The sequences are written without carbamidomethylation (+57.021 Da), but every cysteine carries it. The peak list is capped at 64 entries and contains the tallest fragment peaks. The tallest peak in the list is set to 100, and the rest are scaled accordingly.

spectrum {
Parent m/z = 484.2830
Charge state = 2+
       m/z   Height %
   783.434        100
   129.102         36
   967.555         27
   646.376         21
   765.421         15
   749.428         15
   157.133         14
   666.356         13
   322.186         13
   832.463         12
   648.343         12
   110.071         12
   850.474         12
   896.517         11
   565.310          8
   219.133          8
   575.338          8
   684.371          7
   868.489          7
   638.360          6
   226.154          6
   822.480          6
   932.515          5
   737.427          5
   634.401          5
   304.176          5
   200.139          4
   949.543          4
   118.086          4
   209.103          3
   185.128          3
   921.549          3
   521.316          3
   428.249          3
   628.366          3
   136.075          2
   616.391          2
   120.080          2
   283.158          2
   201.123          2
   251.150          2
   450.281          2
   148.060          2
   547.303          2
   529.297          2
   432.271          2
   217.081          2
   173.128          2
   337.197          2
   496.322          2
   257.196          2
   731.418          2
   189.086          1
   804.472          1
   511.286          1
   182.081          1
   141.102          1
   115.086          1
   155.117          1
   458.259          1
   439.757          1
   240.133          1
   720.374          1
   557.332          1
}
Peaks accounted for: 118.09 [y1], 219.13 [y2], 575.34 [y5], 646.38 [y6], 783.43 [y7], 896.52 [y8], 185.13 [b2], 322.19 [b3], 521.32 [b5], 634.40 [b6], 749.43 [b7], 850.47 [b8], 201.12 [y2-H2O], 557.33 [y5-H2O], 628.37 [y6-H2O], 765.42 [y7-H2O], 439.76 [y8-H2O(2+)], 304.18 [b3-H2O], 616.39 [b6-H2O], 731.42 [b7-H2O], 832.46 [b8-H2O], 157.13 [a2], 822.48 [a8], 967.56 [precursor], 189.09 [int(DT-CO)], 200.14 [int(AK)], 209.10 [int(HA)], 217.08 [int(DT)], 251.15 [int(LH)], 337.20 [int(HAK)], 428.25 [int(AKLD)], 450.28 [int(LHAK)], 458.26 [int(KLDT)], 110.07 [immonium H]
Candidate: ALHAKLDTV
How sure: confident, 99%
Also possible: nothing close
PTMs: none
Elemental formula: C43H74N12O13
Bond coverage: 8 of 8
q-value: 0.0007
Order not fixed by the main ion series: none

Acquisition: Recorded for this sample: organism: Homo sapiens infected with Mycobacterium bovis BCG; strain: THP-1; material: macrophage-like cells (PMA-differentiated); treatment: infection with BCG-GFP; extract: HLA class I-bound peptides (W6/32 immunoprecipitation); fraction: pooled even HPLC fractions. The peptides under study were measured in the absence of a protease digestion step. The mass spectrometer was Orbitrap Fusion Lumos.